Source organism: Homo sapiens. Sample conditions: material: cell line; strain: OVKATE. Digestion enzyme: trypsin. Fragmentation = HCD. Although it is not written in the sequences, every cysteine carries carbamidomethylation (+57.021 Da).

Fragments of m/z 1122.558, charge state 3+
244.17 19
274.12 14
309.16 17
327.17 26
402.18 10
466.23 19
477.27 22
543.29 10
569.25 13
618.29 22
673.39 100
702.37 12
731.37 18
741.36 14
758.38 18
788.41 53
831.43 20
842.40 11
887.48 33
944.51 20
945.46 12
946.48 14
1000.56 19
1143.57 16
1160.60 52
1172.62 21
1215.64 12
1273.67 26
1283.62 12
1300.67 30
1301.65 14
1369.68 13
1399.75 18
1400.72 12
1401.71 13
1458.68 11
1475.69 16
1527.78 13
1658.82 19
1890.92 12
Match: IM[Oxidation]GLNNVTSQSWQPQTYQICLVDPVSGSVK
Match confidence: fairly high, 90%
Modifications: oxidation on M2; Elemental formula: C146H233N39O48S2; Theoretical neutral mass: 3364.6432 Da; Bond coverage: 10 of 29; Neutral mass: 3364.652 Da
Annotation: y(5) 477.27, y(7) 673.39, y(8) 788.41, y(9) 887.48, y(10) 1000.56, y(11) 1160.60, y(12) 1273.67, b(7) 758.38, b(9) 946.48, b(13) 1475.69, y(11)-NH3 1143.57, b(7)-NH3 741.36, b(8)-NH3 842.40, b(13)-NH3 1458.68, internal SW 274.12, internal PQT-H2O 309.16, internal PQT 327.17, internal QSW 402.18, internal PQTYQ 618.29, internal PQTYQI 731.37